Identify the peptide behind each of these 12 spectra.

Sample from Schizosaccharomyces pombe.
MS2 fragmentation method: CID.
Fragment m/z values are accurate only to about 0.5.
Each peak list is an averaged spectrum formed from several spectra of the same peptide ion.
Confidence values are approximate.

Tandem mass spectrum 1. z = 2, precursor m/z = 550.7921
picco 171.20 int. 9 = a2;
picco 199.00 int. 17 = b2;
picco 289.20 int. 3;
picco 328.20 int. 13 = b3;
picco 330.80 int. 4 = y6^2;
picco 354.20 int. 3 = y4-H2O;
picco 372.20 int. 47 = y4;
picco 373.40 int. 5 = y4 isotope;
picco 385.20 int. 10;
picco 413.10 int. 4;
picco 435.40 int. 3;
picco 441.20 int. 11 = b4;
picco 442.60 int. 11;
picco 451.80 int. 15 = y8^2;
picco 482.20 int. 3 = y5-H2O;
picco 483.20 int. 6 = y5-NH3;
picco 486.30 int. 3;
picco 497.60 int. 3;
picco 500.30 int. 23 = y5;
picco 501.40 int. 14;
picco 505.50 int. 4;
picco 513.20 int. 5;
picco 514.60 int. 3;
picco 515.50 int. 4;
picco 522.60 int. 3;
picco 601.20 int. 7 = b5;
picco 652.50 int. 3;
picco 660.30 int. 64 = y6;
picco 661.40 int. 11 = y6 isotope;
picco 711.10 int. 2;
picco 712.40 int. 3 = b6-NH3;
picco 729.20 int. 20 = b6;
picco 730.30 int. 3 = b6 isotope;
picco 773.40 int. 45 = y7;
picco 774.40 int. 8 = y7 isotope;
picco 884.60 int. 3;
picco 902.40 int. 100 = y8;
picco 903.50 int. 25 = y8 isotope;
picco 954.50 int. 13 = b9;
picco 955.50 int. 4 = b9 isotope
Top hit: VVELC[Carbamidomethyl]QPGAK (firm)
Intensity explained: 86%
Protein match: Curved DNA-binding protein (cdb4, Q09184)
Order not fixed by the main ion series: P7-A9

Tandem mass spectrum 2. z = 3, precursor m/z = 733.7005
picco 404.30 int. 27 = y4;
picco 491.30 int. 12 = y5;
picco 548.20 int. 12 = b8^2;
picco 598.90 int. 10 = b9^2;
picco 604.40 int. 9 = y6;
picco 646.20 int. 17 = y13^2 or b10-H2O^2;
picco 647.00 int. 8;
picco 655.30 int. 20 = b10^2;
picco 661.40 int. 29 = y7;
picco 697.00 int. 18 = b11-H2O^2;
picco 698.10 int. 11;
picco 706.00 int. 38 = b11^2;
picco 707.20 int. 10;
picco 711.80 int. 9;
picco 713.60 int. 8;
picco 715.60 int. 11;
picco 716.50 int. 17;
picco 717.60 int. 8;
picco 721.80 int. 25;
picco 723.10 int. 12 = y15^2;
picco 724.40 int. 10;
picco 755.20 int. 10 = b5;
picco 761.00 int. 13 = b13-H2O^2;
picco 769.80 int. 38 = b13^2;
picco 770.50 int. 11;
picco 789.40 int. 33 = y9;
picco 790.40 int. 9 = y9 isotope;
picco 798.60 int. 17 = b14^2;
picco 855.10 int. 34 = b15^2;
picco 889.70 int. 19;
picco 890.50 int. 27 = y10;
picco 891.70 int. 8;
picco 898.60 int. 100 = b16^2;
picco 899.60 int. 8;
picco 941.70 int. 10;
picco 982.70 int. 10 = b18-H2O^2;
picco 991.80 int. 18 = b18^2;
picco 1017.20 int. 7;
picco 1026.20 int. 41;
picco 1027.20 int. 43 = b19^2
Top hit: YHYYQPGWTLTGAGLSSVAK (firm)
Intensity explained: 71%
Protein match: Sulfide:quinone oxidoreductase, mitochondrial (hmt2, O94284)
Order not fixed by the main ion series: Y1-Q5, P6-W8, G12-A13, S17-V18

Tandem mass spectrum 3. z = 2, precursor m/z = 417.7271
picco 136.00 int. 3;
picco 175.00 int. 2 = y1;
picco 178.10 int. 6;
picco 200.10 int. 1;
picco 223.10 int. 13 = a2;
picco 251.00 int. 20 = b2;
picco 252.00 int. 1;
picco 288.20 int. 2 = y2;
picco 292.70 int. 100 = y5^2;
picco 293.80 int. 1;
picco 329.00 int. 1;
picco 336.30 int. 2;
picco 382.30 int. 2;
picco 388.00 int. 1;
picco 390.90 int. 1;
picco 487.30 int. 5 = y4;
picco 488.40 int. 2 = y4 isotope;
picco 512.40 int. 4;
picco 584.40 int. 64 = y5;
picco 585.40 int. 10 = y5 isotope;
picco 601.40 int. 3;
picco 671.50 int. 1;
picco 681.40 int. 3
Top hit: YSPAQLR (firm)
Intensity explained: 88%
Protein match: Sulfate adenylyltransferase (sua1, P78937)
Order not fixed by the main ion series: Y1-S2, A4-Q5

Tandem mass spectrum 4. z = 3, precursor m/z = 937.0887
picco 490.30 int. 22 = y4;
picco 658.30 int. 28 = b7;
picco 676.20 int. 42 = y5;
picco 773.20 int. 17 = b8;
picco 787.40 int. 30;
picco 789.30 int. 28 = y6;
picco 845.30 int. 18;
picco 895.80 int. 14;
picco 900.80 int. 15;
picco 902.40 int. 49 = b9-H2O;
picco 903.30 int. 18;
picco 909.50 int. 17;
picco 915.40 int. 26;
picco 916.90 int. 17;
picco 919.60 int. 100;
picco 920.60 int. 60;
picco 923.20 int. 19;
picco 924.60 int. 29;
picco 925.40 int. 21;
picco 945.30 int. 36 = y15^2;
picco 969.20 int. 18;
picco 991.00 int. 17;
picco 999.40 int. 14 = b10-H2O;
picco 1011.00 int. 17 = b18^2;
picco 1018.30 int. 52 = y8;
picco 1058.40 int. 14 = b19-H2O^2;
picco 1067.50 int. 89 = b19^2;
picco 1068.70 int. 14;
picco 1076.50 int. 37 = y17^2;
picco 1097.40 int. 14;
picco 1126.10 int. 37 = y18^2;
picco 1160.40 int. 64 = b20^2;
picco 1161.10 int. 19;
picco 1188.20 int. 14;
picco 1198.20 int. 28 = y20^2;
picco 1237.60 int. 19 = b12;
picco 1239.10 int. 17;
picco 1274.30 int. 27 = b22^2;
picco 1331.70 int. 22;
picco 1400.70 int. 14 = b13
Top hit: VTDVGSVDFPGYYFDEDNIWDLDK (firm)
Intensity explained: 55%
Protein match: DNA-directed RNA polymerases I and III subunit RPAC1 (rpc40, O94616)
Order not fixed by the main ion series: V1-V4, G5-S6, P10-Y12, F14-E16, D17-N18, D21-L22, D23-K24

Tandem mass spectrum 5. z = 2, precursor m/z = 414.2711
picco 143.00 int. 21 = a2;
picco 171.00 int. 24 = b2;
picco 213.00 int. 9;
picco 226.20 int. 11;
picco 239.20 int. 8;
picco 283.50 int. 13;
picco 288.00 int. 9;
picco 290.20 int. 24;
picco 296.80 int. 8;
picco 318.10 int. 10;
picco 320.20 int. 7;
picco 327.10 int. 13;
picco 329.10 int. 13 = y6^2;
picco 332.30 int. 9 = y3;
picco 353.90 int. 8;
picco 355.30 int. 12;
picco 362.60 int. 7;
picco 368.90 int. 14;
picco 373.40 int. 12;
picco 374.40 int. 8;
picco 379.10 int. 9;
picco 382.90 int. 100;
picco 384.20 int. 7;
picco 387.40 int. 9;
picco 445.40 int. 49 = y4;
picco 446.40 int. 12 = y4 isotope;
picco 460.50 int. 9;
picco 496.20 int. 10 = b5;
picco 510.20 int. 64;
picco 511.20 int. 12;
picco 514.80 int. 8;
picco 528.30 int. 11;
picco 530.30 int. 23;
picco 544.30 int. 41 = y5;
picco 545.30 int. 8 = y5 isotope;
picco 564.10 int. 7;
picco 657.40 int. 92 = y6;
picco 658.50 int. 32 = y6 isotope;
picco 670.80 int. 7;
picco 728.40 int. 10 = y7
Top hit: VALVIANK (firm)
Intensity explained: 42%
Protein match: Uncharacterized GTP-binding protein P8A3.11c, mitochondrial (SPAP8A3.11c, Q9UT06)
Order not fixed by the main ion series: A6-K8

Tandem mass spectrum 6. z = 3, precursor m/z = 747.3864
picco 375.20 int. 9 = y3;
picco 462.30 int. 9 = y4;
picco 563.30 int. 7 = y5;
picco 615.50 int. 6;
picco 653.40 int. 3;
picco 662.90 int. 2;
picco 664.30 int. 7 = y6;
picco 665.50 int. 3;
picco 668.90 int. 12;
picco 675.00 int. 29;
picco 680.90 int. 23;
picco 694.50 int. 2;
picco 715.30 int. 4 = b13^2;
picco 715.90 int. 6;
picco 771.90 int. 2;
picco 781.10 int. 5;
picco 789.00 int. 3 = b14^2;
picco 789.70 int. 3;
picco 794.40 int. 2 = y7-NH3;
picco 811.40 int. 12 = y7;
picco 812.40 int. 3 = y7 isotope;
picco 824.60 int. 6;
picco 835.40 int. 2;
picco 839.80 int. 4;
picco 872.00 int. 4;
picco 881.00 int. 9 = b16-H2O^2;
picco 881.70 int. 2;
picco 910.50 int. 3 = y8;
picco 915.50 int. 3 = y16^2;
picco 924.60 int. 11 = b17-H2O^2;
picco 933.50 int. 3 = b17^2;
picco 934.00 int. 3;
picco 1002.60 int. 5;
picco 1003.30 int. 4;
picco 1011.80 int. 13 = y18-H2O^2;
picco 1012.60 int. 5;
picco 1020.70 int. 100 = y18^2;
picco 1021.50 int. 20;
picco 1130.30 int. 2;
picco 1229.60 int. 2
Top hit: TVPLTEIVDSFQVFTTSNNK (good)
Intensity explained: 56%
Protein match: SDO1-like protein C21C3.19 (SPBC21C3.19, Q9P7K6)
Order not fixed by the main ion series: T1-V2, P3-L4, T5-Q12, N18-K20

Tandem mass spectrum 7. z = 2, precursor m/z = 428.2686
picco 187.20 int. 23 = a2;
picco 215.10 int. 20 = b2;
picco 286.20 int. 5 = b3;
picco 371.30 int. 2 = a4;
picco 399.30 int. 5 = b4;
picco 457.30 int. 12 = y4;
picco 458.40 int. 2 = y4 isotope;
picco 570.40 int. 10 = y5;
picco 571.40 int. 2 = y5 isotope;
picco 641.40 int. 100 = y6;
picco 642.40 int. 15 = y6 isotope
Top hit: TLALPNVK (good)
Intensity explained: 100%
Protein match: Thiamine thiazole synthase (thi2, P40998)
Order not fixed by the main ion series: T1-L2, P5-K8

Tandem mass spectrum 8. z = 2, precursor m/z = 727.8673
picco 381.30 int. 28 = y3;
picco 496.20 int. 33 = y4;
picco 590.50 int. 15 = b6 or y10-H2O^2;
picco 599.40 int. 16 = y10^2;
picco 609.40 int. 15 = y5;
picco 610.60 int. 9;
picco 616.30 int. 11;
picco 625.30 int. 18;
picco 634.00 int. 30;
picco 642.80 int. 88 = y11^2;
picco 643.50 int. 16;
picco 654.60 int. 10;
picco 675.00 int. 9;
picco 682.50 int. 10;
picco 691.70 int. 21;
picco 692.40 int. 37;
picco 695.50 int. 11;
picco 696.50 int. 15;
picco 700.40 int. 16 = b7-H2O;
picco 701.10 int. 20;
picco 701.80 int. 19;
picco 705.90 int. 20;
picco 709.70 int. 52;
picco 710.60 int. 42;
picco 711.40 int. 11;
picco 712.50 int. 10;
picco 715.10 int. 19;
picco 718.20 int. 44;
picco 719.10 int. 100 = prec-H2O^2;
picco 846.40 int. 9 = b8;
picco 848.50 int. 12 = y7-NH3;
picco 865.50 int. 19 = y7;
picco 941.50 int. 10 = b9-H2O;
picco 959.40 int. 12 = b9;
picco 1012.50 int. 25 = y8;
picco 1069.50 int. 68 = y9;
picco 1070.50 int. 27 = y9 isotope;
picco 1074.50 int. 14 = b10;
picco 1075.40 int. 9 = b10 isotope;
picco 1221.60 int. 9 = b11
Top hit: VASQGFQQLDFSK (firm)
Intensity explained: 55%
Protein match: MEMO1 family protein C4H3.04c (SPAC4H3.04c, Q10212)
Order not fixed by the main ion series: V1-A2, S12-K13

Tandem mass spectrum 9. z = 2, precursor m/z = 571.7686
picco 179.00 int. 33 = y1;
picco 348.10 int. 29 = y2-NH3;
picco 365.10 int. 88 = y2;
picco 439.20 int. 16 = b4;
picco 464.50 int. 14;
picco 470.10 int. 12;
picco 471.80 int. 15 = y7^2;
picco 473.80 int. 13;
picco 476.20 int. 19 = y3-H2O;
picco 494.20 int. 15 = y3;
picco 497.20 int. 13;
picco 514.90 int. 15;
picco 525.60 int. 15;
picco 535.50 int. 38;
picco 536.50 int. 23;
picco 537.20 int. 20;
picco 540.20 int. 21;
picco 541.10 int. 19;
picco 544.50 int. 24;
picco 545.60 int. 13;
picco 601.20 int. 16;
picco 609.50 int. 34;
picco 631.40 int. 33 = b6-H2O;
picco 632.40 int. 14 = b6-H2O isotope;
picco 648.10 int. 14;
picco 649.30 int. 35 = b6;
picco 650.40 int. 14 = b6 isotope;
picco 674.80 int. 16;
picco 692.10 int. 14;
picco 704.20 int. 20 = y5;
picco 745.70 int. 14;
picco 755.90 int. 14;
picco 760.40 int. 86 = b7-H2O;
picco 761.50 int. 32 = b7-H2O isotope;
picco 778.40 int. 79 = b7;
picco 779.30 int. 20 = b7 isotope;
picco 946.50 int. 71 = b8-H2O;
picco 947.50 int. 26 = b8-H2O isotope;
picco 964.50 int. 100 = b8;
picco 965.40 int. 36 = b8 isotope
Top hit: VTHTPIEWC[Carbamidomethyl] (firm)
Intensity explained: 68%
Protein match: Probable oxygen-dependent coproporphyrinogen-III oxidase (hem13, Q9UTE2)
Order not fixed by the main ion series: V1-T2, H3-T4, P5-I6

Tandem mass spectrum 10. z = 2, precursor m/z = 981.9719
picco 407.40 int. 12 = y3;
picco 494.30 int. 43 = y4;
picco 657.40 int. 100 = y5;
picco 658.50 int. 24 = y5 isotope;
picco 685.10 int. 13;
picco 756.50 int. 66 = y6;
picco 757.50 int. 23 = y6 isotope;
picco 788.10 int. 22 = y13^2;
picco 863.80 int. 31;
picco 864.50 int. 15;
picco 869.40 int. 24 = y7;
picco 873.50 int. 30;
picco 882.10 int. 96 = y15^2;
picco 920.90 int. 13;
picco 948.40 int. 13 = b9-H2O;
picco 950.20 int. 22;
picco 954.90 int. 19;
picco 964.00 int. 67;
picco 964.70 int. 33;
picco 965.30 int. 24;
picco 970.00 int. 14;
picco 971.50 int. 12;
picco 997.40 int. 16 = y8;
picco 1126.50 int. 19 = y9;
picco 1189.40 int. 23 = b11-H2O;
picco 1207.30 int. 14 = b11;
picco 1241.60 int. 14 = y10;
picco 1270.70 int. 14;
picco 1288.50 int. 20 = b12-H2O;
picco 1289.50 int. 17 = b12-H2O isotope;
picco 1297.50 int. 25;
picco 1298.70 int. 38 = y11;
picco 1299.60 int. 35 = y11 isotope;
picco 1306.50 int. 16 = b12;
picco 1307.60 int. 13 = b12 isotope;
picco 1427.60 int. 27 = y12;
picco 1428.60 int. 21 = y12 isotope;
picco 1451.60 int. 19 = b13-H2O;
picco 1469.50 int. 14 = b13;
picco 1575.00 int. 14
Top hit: TVSTM[Oxidation]EGDEQIVYSFIK (firm)
Intensity explained: 68%
Protein match: Probable DNA-directed RNA polymerase III subunit rpc6 (rpc6, O94553)
Order not fixed by the main ion series: T1-V2, S3-T4, F15-K17

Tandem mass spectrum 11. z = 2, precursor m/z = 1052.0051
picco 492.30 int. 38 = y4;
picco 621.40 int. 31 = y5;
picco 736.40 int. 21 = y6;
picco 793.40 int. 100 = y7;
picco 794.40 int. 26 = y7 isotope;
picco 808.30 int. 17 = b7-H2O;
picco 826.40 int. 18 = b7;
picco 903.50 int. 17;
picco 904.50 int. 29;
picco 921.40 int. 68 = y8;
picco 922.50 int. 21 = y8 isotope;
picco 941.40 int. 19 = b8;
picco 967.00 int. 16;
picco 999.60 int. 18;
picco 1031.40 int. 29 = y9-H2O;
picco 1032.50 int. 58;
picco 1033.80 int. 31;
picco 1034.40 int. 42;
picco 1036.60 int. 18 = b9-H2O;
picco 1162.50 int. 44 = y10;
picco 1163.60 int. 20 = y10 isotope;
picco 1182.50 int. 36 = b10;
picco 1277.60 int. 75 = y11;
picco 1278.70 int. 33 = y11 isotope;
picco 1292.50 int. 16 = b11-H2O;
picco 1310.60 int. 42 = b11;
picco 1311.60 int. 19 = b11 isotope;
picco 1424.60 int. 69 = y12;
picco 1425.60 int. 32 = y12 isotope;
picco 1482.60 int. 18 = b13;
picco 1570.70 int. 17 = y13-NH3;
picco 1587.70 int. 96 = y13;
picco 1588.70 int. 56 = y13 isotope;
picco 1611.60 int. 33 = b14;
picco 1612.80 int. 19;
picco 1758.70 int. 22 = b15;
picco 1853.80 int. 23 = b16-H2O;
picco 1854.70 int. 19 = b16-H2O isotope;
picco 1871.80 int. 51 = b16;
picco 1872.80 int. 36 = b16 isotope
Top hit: VTDTVYFDLQQGDEFLGR (firm)
Intensity explained: 83%
Protein match: Peptidyl-prolyl cis-trans isomerase B (cyp4, O94273)
Order not fixed by the main ion series: V1-V5, L9-Q10, G17-R18

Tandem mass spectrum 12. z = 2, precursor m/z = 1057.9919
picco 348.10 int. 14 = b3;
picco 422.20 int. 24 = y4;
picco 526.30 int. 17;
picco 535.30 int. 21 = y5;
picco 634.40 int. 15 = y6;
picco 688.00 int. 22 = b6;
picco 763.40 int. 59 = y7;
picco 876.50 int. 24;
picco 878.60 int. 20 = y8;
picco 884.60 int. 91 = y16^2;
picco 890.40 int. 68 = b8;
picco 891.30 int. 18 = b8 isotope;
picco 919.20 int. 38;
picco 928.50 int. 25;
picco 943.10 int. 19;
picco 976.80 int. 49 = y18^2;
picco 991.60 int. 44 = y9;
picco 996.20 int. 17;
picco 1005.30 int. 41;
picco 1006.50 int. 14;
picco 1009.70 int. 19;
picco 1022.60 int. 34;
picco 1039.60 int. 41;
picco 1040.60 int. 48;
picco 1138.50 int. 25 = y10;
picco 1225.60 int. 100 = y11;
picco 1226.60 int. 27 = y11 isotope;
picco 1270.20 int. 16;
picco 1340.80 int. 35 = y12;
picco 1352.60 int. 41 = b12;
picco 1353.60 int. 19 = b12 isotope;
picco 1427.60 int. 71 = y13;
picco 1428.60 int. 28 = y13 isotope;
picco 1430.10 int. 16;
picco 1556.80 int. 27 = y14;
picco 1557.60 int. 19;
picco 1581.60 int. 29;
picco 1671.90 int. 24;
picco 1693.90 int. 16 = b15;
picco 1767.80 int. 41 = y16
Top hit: YPSPNESDSFLDEVLSTSK (firm)
Intensity explained: 67%
Protein match: Chromatin assembly factor 1 subunit A (pcf1, Q1MTN9)
Order not fixed by the main ion series: P2-S3, P4-N5, S16-K19